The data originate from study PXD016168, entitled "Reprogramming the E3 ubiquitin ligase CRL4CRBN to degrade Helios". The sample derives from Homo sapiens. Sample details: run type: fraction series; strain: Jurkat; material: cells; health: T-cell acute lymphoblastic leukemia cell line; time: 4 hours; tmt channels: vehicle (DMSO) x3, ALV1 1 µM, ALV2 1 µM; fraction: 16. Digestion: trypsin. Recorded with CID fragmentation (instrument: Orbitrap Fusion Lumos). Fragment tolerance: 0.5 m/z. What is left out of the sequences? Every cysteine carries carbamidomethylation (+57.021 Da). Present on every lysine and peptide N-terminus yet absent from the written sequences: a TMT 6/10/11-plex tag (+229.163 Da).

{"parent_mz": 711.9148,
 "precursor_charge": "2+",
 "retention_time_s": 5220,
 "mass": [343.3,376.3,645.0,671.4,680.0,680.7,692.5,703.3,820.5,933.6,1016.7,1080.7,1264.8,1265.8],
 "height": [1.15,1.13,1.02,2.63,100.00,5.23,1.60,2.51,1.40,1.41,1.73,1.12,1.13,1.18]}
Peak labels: 376.3 is y1 +K; 692.5 is y4 +MNA; 820.5 is y5 +Q; 933.6 is y6 +L; 1080.7 is y7 +M(ox)
Assignment: LM(ox)LQMNAK
Assignment confidence: 90%
Modifications: oxidation on M2 | Elemental formula: C56[13C]8H113N13[15N]2O16S2 | Monoisotopic mass: 1421.8140 Da | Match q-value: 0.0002 | Species: Homo sapiens | Measured neutral mass: 1421.815 Da